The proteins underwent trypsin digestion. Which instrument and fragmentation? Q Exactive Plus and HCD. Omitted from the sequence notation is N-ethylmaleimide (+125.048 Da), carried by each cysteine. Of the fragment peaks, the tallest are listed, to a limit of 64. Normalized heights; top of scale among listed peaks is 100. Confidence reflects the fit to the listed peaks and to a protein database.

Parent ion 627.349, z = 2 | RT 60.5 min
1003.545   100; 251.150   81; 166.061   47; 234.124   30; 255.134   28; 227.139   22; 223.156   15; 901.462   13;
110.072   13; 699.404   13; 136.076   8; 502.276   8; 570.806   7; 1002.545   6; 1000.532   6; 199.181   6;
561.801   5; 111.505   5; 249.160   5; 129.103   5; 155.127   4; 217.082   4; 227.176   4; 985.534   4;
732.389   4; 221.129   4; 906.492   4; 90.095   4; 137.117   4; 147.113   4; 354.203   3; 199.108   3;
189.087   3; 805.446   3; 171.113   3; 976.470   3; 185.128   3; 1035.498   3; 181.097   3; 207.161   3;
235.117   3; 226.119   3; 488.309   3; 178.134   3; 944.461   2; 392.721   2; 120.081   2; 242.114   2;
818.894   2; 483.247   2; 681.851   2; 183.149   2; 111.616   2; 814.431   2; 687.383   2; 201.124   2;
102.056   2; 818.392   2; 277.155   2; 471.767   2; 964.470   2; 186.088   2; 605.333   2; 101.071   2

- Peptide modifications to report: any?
  Yes. Present: a heavy SILAC label on R11.

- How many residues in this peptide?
  11 residues in total.

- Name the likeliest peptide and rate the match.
  IHPTSIISGYR(+10) (0.99)

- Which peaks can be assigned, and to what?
  110.072 is immonium H, 136.076 is immonium Y, 171.113 is internal PT-CO, 181.097 is internal PT-H2O, 185.128 is y1, 189.087 is internal TS, 199.108 is internal PT, 199.181 is internal II-CO, 201.124 is internal SI, 223.156 is a2, 227.176 is internal II, 235.117 is internal HP, 251.150 is b2, 502.276 is y9(2+), 561.801 is y10-H2O(2+), 570.806 is y10(2+), 605.333 is y5, 805.446 is y7, 985.534 is y9-H2O, 1003.545 is y9